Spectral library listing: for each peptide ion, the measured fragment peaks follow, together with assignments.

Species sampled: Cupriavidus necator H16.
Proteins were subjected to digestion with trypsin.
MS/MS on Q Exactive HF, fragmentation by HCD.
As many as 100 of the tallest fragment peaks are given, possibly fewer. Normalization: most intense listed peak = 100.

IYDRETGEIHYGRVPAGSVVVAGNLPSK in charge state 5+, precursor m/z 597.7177
(210.354,14.2);
(215.139,6.7);
(234.144,8.8) = y2;
(237.123,11.2);
(243.109,6.8) = internal-AGN;
(249.160,14.1) = a2;
(254.150,8.2);
(265.118,2.4);
(270.181,6.5) = internal-VVA;
(272.160,9.5);
(277.155,3.4) = b2;
(313.187,6.6) = y3-H2O;
(331.197,83.6) = y3;
(339.238,4.1);
(343.695,4.4) = y7++;
(356.192,3.9) = internal-AGNL;
(369.249,2.4) = internal-VVVA;
(393.229,4.6) = y8++;
(425.179,3.1);
(444.283,9.5) = y4;
(461.245,3.8);
(558.325,8.8) = y5;
(559.764,6.5);
(591.297,4.6);
(591.623,8.1);
(593.796,3.8);
(607.793,10.4) = b10++;
(615.346,73.2) = y6;
(624.633,5.7);
(630.301,7.0);
(630.636,11.0);
(639.321,6.8);
(645.808,7.9);
(650.312,5.1);
(653.992,3.7);
(654.328,5.2);
(657.321,6.1);
(661.993,15.3);
(667.997,50.8) = b18+++;
(669.347,5.8);
(677.858,4.1);
(685.682,5.2);
(686.384,100.0) = y7;
(691.687,20.9);
(694.315,4.0);
(694.809,4.3);
(695.016,27.4);
(701.020,44.8) = b19+++;
(703.321,50.3);
(718.623,13.6);
(718.874,22.7);
(729.371,6.3);
(734.044,27.2) = b20+++;
(748.379,5.8);
(753.354,4.8);
(759.863,18.7);
(760.361,20.8) = b6-H2O;
(767.064,5.1) = b21+++;
(781.385,6.4);
(781.921,7.8);
(785.453,53.8) = y8;
(801.385,5.2);
(804.463,4.3) = y17++;
(809.895,6.4);
(810.387,39.3);
(813.478,4.2);
(813.915,15.9);
(838.959,3.8);
(848.098,3.5);
(851.355,7.6);
(863.417,3.9);
(870.464,9.2);
(882.393,12.4);
(884.518,13.4) = y9;
(885.998,10.5) = y18++;
(912.950,6.7);
(935.944,5.4);
(944.949,12.9);
(957.977,5.2) = b17++;
(962.485,4.1);
(964.434,14.4) = b8;
(979.477,5.2);
(980.486,7.2);
(981.470,12.7);
(982.458,6.4);
(987.499,4.8);
(992.488,27.2) = b18-H2O++;
(994.480,21.3);
(1001.492,53.9) = b18++;
(1030.020,3.6);
(1030.519,5.4);
(1036.514,4.4);
(1037.029,20.9);
(1044.020,11.7);
(1051.027,56.6) = b19++;
(1077.521,8.1) = b9;
(1087.561,4.6);
(1100.562,22.1) = b20++
Assignment confidence: 0.99

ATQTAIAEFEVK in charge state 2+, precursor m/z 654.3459
(100.076,14.3);
(101.071,77.7) = immonium Q;
(102.055,4.3) = immonium E;
(110.060,4.3);
(110.072,7.3);
(119.082,5.1);
(120.081,42.7) = immonium F;
(127.087,10.4);
(129.066,5.1);
(129.102,14.2) = y1-H2O;
(130.086,10.4) = y1-NH3;
(136.076,46.6);
(145.097,34.7) = a2;
(147.113,31.0) = y1;
(155.081,44.9) = b2-H2O;
(157.134,4.7) = internal-AI-CO;
(172.108,6.2);
(173.092,31.3) = b2;
(175.119,9.0);
(184.108,4.3);
(185.092,11.0);
(185.128,6.5) = internal-AI;
(195.076,6.5);
(201.123,5.1);
(202.119,6.7) = internal-TQ-CO;
(210.643,7.8);
(212.103,30.3) = internal-TQ-H2O;
(213.087,8.5);
(216.098,4.4);
(219.149,36.1);
(226.119,5.5);
(230.114,38.5) = internal-TQ;
(240.098,10.7);
(244.093,4.3);
(246.181,35.0) = y2;
(247.144,18.8);
(255.145,8.1);
(260.197,4.5);
(266.113,5.4);
(272.172,73.6);
(277.118,11.6) = internal-EF;
(283.141,55.9) = b3-H2O;
(286.177,4.4) = internal-TAI;
(301.151,15.5) = b3;
(309.155,6.5);
(311.139,8.4);
(313.151,9.0);
(314.172,5.2) = internal-IAE;
(318.181,11.3);
(327.166,7.3);
(348.155,6.9) = internal-AEF;
(351.203,4.6);
(357.177,5.3);
(357.213,14.5) = y3-H2O;
(366.176,4.8);
(369.213,10.1);
(375.224,14.5) = y3;
(376.186,4.3) = internal-FEV;
(384.188,22.6) = b4-H2O;
(397.208,7.1);
(402.198,16.3) = b4;
(406.162,5.4) = internal-EFE;
(427.230,4.3);
(437.215,8.1);
(455.225,24.8) = b5-H2O;
(468.245,6.2);
(473.235,9.9) = b5;
(477.198,13.0) = internal-AEFE;
(522.292,35.6) = y4;
(550.293,14.5);
(559.298,40.2) = y10-H2O++;
(568.311,6.3);
(576.265,5.9);
(579.289,5.3);
(590.279,5.8);
(603.319,5.1);
(609.822,5.3) = y11-H2O++;
(619.314,6.7);
(633.324,7.9) = y5-H2O;
(645.342,7.4) = parent-H2O++;
(651.335,28.5) = y5;
(722.372,100.0) = y6;
(762.369,4.6);
(767.890,4.5);
(835.456,80.3) = y7;
(857.415,6.3);
(872.411,4.8);
(906.493,67.0) = y8;
(921.416,14.2);
(928.454,4.3);
(932.504,6.5);
(989.532,5.6) = y9-H2O;
(992.454,9.4);
(999.493,11.6);
(1007.540,76.1) = y9;
(1063.486,20.1);
(1117.586,6.1) = y10-H2O;
(1118.577,12.3) = y10-NH3;
(1135.601,9.0) = y10;
(1263.612,5.2)
Assignment confidence: 0.99

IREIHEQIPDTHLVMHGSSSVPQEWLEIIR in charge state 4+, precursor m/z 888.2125
(245.128,2.5);
(272.173,2.0);
(288.203,2.8) = y2;
(290.150,9.7);
(355.161,9.8) = internal-PQE;
(361.187,2.3);
(389.714,3.2) = b6++;
(398.228,2.0);
(400.267,2.5);
(401.287,4.8) = y3;
(439.746,4.4);
(453.743,32.8) = b7++;
(496.288,9.2);
(510.285,18.1) = b8++;
(530.330,10.7) = y4;
(583.815,7.6) = y9-NH3++;
(592.327,55.4) = y9++;
(616.278,3.7);
(641.410,2.1);
(643.414,14.0) = y5;
(649.378,4.1) = b5;
(651.007,2.2);
(665.814,2.4);
(669.681,3.6) = b17+++;
(698.688,6.8) = b18+++;
(721.696,5.4);
(727.700,6.3) = b19+++;
(735.378,3.8) = b12++;
(744.704,18.4);
(747.378,3.8);
(750.708,31.4);
(756.711,6.0) = b20+++;
(768.708,6.0);
(774.400,3.2);
(778.421,6.1) = b6;
(780.402,8.7);
(783.731,14.1);
(790.068,2.9);
(791.919,3.9) = b13++;
(829.493,22.1) = y6;
(841.456,5.3) = b14++;
(865.104,2.3);
(884.457,2.2);
(906.479,5.3) = b7;
(907.478,6.3);
(907.786,2.1) = b24+++;
(931.446,2.1);
(958.536,26.8) = y7;
(961.511,2.1);
(975.503,4.1) = b16++;
(976.007,5.6) = b16++ isotope;
(991.567,4.7) = a8;
(1019.564,16.3) = b8;
(1054.496,3.7);
(1069.575,2.8) = y8-NH3;
(1082.547,3.0);
(1086.594,11.6) = y8;
(1097.539,3.6);
(1104.035,2.0);
(1116.552,6.1);
(1119.554,2.2);
(1120.561,6.5);
(1125.559,16.1) = b20-H2O++;
(1134.564,3.5) = b20++;
(1135.064,9.0) = b20++ isotope;
(1144.055,2.0);
(1152.558,19.4);
(1160.596,3.0);
(1161.098,5.0);
(1166.601,4.2);
(1169.593,2.1);
(1170.101,11.4);
(1175.093,18.8) = b21-H2O++;
(1183.647,100.0) = y9;
(1184.095,22.5) = b21++;
(1188.574,2.4);
(1195.568,4.8);
(1213.546,2.0);
(1231.665,7.4);
(1257.637,2.3) = y22-NH3++;
(1266.141,15.3) = y22++;
(1282.715,2.5) = y10;
(1297.162,2.4);
(1320.636,1.9);
(1330.620,4.6);
(1332.689,2.2) = b11;
(1348.639,3.2);
(1361.176,2.7) = b24++;
(1361.676,5.8) = b24++ isotope;
(1366.634,2.2);
(1369.748,3.0) = y11;
(1456.783,2.3) = y12;
(1543.811,2.0) = y13;
(1600.835,4.0) = y14;
(1812.938,2.0) = b15
Assignment confidence: 0.99

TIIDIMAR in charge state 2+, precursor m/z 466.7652
(69.071,1.8);
(70.066,2.6);
(72.081,8.5);
(74.061,5.8) = a1;
(84.045,1.8);
(84.081,2.6);
(86.097,49.3) = immonium L/I;
(101.071,6.2);
(110.072,2.0);
(120.081,2.8);
(129.102,3.1);
(130.086,2.5);
(136.076,1.7);
(142.123,2.3);
(143.118,4.0);
(147.113,4.8);
(169.134,1.2);
(171.113,3.0);
(175.119,5.9) = y1;
(183.113,1.2);
(187.144,100.0) = a2;
(199.181,2.5);
(201.123,1.6) = internal-ID-CO;
(209.811,1.4);
(215.139,25.0) = b2;
(229.118,2.7) = internal-ID;
(229.130,1.5) = y2-NH3;
(246.157,1.5) = y2;
(331.667,1.0);
(342.202,2.1) = internal-IID;
(360.172,2.0) = y3-NH3;
(373.185,1.2);
(377.197,4.2) = y3;
(382.191,2.1);
(401.696,1.6);
(410.701,5.4);
(438.235,1.4);
(445.240,1.1);
(458.238,2.3);
(490.281,20.7) = y4;
(575.294,1.3);
(605.308,19.1) = y5;
(662.326,1.2);
(718.392,31.5) = y6;
(820.394,2.9)
Assignment confidence: 0.99

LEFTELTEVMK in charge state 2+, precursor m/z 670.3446
(101.071,2.0);
(102.055,11.8) = immonium E;
(110.072,3.7);
(117.102,2.8);
(120.081,48.5) = immonium F;
(129.102,8.3) = y1-H2O;
(130.086,5.7) = y1-NH3;
(136.076,5.7);
(147.113,16.0) = y1;
(169.134,1.8);
(173.129,2.5);
(174.055,3.3);
(175.119,2.6);
(176.107,5.0);
(183.113,1.9);
(187.071,3.2);
(187.144,2.2);
(197.129,6.7);
(201.124,24.9);
(203.103,1.9) = internal-TE-CO;
(213.087,2.4) = internal-TE-H2O;
(215.139,100.0) = a2;
(221.129,13.9) = internal-FT-CO;
(229.118,19.6);
(231.098,6.3) = internal-TE;
(231.113,7.1) = internal-FT-H2O;
(243.134,93.5) = b2;
(244.093,2.7);
(246.181,2.8);
(249.124,16.9) = internal-FT;
(260.143,1.8) = y2-H2O;
(278.153,13.7) = y2;
(286.140,11.6);
(304.214,1.9);
(318.145,5.0);
(326.172,4.1) = internal-TEL-H2O;
(327.203,2.1);
(329.182,3.2);
(330.166,3.8) = internal-TEV;
(342.146,2.5);
(344.181,5.4) = internal-TEL;
(355.125,4.6);
(357.177,4.1);
(359.265,2.2);
(360.155,9.7) = internal-EFT-H2O;
(373.135,2.8);
(377.222,10.6) = y3;
(378.166,5.1) = internal-EFT;
(390.203,5.1) = b3;
(427.219,2.0);
(428.214,2.3);
(430.302,4.5);
(440.286,2.1);
(443.250,2.5) = internal-LTEV;
(455.213,3.1);
(471.187,1.8);
(472.204,2.6);
(473.237,2.7) = b4-H2O;
(486.219,2.0);
(489.199,2.8);
(491.250,4.5) = b4;
(506.265,9.8) = y4;
(511.324,3.4);
(529.371,3.8);
(540.274,5.9) = y9-H2O++;
(554.279,2.5);
(556.260,3.5);
(557.252,2.4);
(572.294,3.9);
(574.280,4.7);
(592.298,1.8) = a5;
(602.284,2.3) = b5-H2O;
(607.312,23.4) = y5;
(620.293,2.2) = b5;
(626.351,1.9);
(655.328,3.6);
(673.341,3.7);
(685.318,3.0);
(685.460,13.7);
(703.330,6.3);
(720.397,26.0) = y6;
(721.338,3.4);
(745.445,2.4);
(756.498,17.8);
(802.398,3.9);
(820.412,3.5);
(831.428,4.4) = y7-H2O;
(849.439,32.2) = y7;
(869.581,7.3);
(932.474,2.6) = y8-H2O;
(950.487,43.8) = y8;
(960.470,2.3);
(984.609,11.0);
(1020.574,2.6);
(1079.545,5.4) = y9-H2O;
(1097.555,58.4) = y9;
(1112.669,19.5);
(1208.589,3.5) = y10-H2O;
(1226.598,10.7) = y10;
(1241.708,2.1)
Assignment confidence: 0.99

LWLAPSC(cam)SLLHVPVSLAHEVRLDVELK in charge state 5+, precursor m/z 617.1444
(215.103,10.9) = internal-DV;
(237.134,3.3) = internal-HV;
(255.149,3.5);
(260.197,15.6) = y2;
(272.176,44.1) = a2;
(284.160,2.4) = internal-PVS;
(296.196,2.1) = internal-VPV;
(300.171,61.8) = b2;
(304.189,1.1);
(314.171,9.7);
(371.207,3.1) = internal-WLA;
(371.230,1.7) = y3-H2O;
(384.196,3.8);
(398.195,41.4);
(413.256,11.7) = b3;
(433.710,9.8);
(447.729,16.3);
(468.281,1.9) = internal-PVSLA;
(482.218,2.6);
(483.248,4.5);
(484.292,3.5) = b4;
(486.297,2.1) = y8++;
(488.307,5.5) = y4;
(502.794,2.8);
(527.228,1.9);
(545.238,3.7) = internal-PSC(cam)SL;
(568.993,18.3) = y15+++;
(591.322,1.9);
(595.302,4.8);
(602.016,2.9) = y16+++;
(603.330,2.1) = y5;
(612.326,2.0);
(619.348,4.3) = y10++;
(636.096,1.7);
(636.346,2.2);
(640.312,3.2);
(646.605,1.8);
(647.702,1.9) = y17+++;
(650.358,20.6);
(650.608,33.6);
(654.867,3.5) = y11++;
(658.322,8.6) = internal-PSC(cam)SLL;
(668.115,5.7);
(668.365,5.3);
(680.878,1.1);
(685.728,1.1);
(696.627,2.0);
(696.879,2.3);
(705.044,2.1);
(708.388,4.8);
(711.408,1.1) = y12++;
(721.395,2.9);
(721.644,3.8);
(723.389,5.0);
(729.362,3.3);
(734.383,2.0);
(738.900,2.6);
(743.153,2.2);
(743.403,4.5);
(743.654,3.0);
(752.437,2.2);
(754.925,15.7) = y13++;
(767.387,2.1);
(772.928,2.6);
(779.933,4.4);
(780.418,6.6);
(795.381,13.1);
(804.465,4.3) = y14++;
(805.448,4.8) = y21+++;
(805.780,8.0) = y21+++ isotope;
(818.439,1.8);
(823.414,19.2);
(828.787,2.1);
(834.456,13.4) = y22+++;
(838.449,1.1);
(843.977,3.2) = y15-H2O++;
(844.480,3.9) = y15-NH3++;
(852.986,100.0) = y15++;
(861.134,1.5);
(861.469,3.2);
(866.419,3.8);
(866.808,28.4) = y23+++;
(890.487,6.8) = y24+++;
(894.449,9.8);
(902.520,9.7) = y16++;
(922.481,20.0);
(965.489,4.4);
(971.053,6.3) = y17++;
(971.551,9.2) = y17++ isotope;
(1021.551,7.5);
(1027.589,3.2) = y18++;
(1100.624,2.4) = y9;
(1170.117,4.2);
(1217.660,3.1);
(1227.658,2.0);
(1237.685,2.5) = y10;
(1308.721,1.8) = y11;
(1445.773,2.9);
(1559.859,1.9);
(1704.966,1.8) = y15
Assignment confidence: 0.99